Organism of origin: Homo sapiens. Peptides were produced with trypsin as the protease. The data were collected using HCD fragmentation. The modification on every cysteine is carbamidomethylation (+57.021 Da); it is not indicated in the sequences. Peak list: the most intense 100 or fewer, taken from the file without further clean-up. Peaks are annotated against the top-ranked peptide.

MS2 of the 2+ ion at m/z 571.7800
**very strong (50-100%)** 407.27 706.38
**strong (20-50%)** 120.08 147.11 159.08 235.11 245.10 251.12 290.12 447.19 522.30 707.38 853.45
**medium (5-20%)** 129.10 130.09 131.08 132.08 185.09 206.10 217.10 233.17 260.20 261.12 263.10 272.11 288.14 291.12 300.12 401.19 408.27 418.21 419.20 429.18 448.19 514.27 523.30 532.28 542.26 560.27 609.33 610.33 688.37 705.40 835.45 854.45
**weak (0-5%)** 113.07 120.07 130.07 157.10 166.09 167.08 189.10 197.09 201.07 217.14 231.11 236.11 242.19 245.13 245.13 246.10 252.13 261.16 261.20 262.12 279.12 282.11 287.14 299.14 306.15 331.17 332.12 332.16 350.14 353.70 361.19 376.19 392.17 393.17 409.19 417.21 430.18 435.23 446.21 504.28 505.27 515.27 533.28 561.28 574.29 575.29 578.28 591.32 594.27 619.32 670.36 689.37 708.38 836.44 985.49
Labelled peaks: y1+ +K at 147.11, y2+ +I at 260.20, y3+ +F at 407.27, y4+ +N(deam) at 522.30, y5+ +S at 609.33, y6+ +P at 706.38, y6++ at 353.70, y7+ +F at 853.45, b2+ +TG at 159.08, b3+ +M at 290.12, y1-H2O+ at 129.10, y1-NH3+ at 130.09, y2-H2O+ at 242.19, y4-H2O+ at 504.28, y4-NH3+ at 505.27, y5-H2O+ at 591.32, y6-H2O+ at 688.37, b3-H2O+ at 272.11, a2+ at 131.08, a3+ at 262.12, internal-PS-CO at 157.10, internal-PS-H2O at 167.08, internal-PS at 185.09, internal-FP-CO at 217.14, internal-FI-CO at 233.17, internal-N(deam)F-CO at 235.11, internal-FP at 245.13, internal-MF-CO at 251.12, internal-FI at 261.16, internal-N(deam)F at 263.10, internal-MF at 279.12, internal-PSN(deam)-H2O at 282.11, internal-PSN(deam) at 300.12, internal-SN(deam)F-H2O at 332.12, internal-FPS at 332.16, internal-SN(deam)F at 350.14, internal-N(deam)FI at 376.19, internal-FPSN(deam) at 447.19, internal-PSN(deam)FI at 560.27, immonium F at 120.08, internal-N(deam)F-CO isotope at 236.11, internal-MF-CO isotope at 252.13, y2+ isotope at 261.20, b3+ isotope at 291.12, y3+ isotope at 408.27, internal-FPSN(deam) isotope at 448.19, y4+ isotope at 523.30, internal-PSN(deam)FI isotope at 561.28, y5+ isotope at 610.33, y6+ isotope at 707.38, y6+ 2nd isotope at 708.38, y7+ isotope at 854.45
Sequence: TGMFPSN(deam)FIK (prob. 0.90)
Modifications: deamidation on N7
Explained intensity: 74%
Cleavages seen: 8 of 9
Order not shown by the fragments: T1-G2